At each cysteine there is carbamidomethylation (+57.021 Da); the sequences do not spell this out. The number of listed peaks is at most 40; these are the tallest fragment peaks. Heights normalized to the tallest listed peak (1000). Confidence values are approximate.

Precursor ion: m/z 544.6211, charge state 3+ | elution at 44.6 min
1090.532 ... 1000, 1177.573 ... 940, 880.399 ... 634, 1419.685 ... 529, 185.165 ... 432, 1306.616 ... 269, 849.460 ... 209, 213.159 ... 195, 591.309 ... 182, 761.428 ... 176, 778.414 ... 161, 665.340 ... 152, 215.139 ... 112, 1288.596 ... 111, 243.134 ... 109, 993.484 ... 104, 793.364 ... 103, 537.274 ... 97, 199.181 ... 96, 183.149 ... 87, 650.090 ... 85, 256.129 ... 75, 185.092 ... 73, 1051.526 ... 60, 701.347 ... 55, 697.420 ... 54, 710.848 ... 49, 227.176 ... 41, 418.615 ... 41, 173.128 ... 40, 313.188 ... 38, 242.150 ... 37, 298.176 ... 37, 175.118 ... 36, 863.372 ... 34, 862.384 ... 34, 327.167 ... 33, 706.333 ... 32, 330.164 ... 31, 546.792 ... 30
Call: VLLESPISSDSNKDK
Match confidence: firm
Modifications: none; Monoisotopic mass: 1630.8414 Da; Precursor error: +0.1 ppm; Share of listed intensity explained: 78%; Backbone bonds with an ion: 9 of 14; Protein match: Microtubule-associated protein 1B-like isoform X1 (LOC113066880, A0A6P6ME03); Observed mass: 1630.841 Da
Fragment ions: int SP (185.09), a2 (185.17), int LL-CO (199.18), b2 (213.16), int LE-CO (215.14), int LL (227.18), int LE (243.13), int SPI (298.18), int LES (330.16), y5 (591.31), y13-H2O^2 (701.35), y6 (706.33), y7 (793.36), y8-H2O (862.38), y8-NH3 (863.37), y8 (880.40), y9 (993.48), y10 (1090.53), y11 (1177.57), y12-H2O (1288.60), y12 (1306.62), y13 (1419.69)

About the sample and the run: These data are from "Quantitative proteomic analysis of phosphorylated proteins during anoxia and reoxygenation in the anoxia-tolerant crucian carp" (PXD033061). Taxonomy: Carassius carassius. Sample details: material: brain; extract: phosphopeptides (TiO2 enrichment). Peptides were produced with trypsin as the protease. Acquired on Q Exactive.